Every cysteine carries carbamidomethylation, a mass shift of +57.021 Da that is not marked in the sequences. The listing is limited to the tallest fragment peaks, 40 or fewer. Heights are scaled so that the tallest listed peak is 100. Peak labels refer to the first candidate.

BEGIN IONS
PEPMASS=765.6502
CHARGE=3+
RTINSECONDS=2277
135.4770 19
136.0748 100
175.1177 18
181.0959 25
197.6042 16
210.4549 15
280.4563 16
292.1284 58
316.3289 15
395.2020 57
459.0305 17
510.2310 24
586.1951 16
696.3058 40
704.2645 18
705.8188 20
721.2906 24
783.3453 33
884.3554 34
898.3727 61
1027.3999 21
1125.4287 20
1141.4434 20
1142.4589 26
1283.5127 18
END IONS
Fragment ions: 136.0748: imm(Y); 898.3727: y7; 292.1284: b2; 395.2020: y3; 696.3058: y5; 884.3554: b6; 783.3453: y6; 510.2310: y4; 721.2906: b5; 1027.3999: y8; 1141.4434: y9; 1283.5127: y11; 175.1177: y1; 704.2645: b5-NH3
What it could be:
1. YQWENYQAANEN(deam)SWDGYR 98%
Elemental formula: C102H131N27O35
Monoisotopic mass: 2293.9301 Da
Mass error: -0.6 ppm
Explained intensity: 72%
Observed mass: 2293.929 Da

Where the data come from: The protein sample was treated with trypsin for digestion. Precursors were fragmented using HCD; instrument: Orbitrap Exploris 480.